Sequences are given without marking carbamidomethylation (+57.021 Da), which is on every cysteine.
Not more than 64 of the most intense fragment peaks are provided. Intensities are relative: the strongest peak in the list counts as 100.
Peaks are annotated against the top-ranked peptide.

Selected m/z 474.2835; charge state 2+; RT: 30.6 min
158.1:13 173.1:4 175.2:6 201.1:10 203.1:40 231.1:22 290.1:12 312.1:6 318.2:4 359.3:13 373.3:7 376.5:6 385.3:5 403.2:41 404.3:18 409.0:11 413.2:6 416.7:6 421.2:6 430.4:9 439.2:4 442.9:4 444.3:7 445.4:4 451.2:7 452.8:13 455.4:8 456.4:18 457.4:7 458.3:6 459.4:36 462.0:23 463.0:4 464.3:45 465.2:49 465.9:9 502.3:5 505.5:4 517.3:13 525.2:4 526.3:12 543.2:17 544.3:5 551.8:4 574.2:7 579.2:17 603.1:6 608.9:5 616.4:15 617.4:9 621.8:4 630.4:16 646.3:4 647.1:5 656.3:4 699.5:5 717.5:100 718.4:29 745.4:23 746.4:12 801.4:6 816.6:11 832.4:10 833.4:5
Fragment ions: a2 (203.1); b2 (231.1); a3 (290.1); b3 (318.2); y6^2 (359.3); a4 (403.2); y3 (404.3); y7^2 (409.0); b4-H2O (413.2); precursor-H2O^2 (465.2); y4 (517.3); b5-H2O (526.3); b5 (544.3); y5 (630.4); y6-H2O (699.5); y6 (717.5); y6 isotope (718.4); b7 (801.4); y7 (816.6)
Candidates, best first:
1. MVSLLKEK - confident
PTMs: none | Elemental formula: C42H78N10O12S | Cleavages seen: 6 of 7 | Source protein: Myosin-2 (Myh2, G3UW82) | Position in protein: 884-891 | Species: Mus musculus | Measured neutral mass: 946.552 Da | Order not shown by the fragments: K6-E7

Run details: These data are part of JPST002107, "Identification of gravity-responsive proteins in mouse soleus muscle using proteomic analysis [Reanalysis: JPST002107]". The sample material stems from Mus musculus. The digestion used trypsin. Which instrument and fragmentation? LTQ Orbitrap Elite and CID. Fragment masses are of low resolution, good to about 0.5 m/z.